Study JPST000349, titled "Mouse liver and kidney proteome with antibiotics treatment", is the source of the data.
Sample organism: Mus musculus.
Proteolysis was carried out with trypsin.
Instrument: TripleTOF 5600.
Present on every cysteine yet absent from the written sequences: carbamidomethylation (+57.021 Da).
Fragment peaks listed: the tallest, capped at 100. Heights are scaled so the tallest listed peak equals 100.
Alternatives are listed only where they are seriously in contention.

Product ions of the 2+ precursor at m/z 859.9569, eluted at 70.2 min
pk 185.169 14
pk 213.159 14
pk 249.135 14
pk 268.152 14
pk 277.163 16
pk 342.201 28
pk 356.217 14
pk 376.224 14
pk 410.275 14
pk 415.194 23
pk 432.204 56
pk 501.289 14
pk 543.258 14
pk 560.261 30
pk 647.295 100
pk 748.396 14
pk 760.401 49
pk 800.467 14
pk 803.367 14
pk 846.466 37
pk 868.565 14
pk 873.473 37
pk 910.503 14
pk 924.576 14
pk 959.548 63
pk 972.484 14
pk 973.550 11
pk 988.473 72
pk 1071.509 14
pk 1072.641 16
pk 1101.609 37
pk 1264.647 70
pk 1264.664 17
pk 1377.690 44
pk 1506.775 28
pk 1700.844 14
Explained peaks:
  213.159 b2
  342.201 b3
  356.217 internal LEL
  432.204 y3
  560.261 y4
  647.295 y5
  846.466 b7
  873.473 y7
  959.548 b8
  988.473 y8
  1072.641 b9
  1264.647 y10
  1506.775 y12
Likeliest peptide: VLELYLDLLSQPCR
Certainty: very strong
Elemental formula: C77H127N19O23S | Bond coverage: 9 of 13 | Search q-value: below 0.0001 | Source protein: Glutathione S-transferase theta-1 (Gstt1, Q64471) | Location: 2-15 | Measured neutral mass: 1717.899 Da